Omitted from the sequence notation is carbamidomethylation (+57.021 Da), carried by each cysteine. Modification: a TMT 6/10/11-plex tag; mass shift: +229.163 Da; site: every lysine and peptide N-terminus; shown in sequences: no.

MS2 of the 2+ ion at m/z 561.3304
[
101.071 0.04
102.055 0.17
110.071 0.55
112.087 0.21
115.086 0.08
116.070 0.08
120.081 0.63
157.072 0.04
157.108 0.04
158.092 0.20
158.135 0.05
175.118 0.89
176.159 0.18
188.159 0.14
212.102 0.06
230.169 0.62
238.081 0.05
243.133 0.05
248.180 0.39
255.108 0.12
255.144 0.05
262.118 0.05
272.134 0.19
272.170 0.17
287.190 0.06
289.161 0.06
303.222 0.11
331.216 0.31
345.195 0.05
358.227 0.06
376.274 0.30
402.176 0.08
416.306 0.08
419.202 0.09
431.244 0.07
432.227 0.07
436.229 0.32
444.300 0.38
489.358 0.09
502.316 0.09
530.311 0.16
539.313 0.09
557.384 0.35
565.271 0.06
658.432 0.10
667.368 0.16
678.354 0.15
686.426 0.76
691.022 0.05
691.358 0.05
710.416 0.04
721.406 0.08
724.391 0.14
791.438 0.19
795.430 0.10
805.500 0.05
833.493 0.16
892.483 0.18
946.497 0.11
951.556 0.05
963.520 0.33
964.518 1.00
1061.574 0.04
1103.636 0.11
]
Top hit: TLLEFNR - 85%; else TILEFNR - 15%
These differ only by I and L, which have the same mass.
PTMs: only the fixed ones | Calculated monoisotopic mass: 1120.6443 Da | Share of listed intensity explained: 53% | Bonds covered: 6 of 6
Peaks accounted for (top candidate): 175.12 = y1; 289.16 = y2; 436.23 = y3; 565.27 = y4; 678.35 = y5; 791.44 = y6; 331.22 = b1; 444.30 = b2; 557.38 = b3; 686.43 = b4; 833.49 = b5; 157.11 = y1-H2O; 158.09 = y1-NH3; 272.13 = y2-NH3; 419.20 = y3-NH3; 303.22 = a1; 416.31 = a2; 658.43 = a4; 805.50 = a5; 243.13 = int. LE; 262.12 = int. FN; 102.06 = imm(E); 112.09 = imm(R-NH3); 120.08 = imm(F); 230.17 = intact tag

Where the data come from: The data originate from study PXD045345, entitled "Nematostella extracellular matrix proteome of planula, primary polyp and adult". The sample comes from Nematostella vectensis. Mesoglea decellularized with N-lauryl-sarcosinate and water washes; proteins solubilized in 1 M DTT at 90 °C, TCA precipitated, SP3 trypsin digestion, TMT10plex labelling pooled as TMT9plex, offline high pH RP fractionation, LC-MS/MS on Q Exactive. Conditions of this sample: material: decellularized mesoglea (extracellular matrix). The peptides come from proteins digested with trypsin. The instrument was Q Exactive.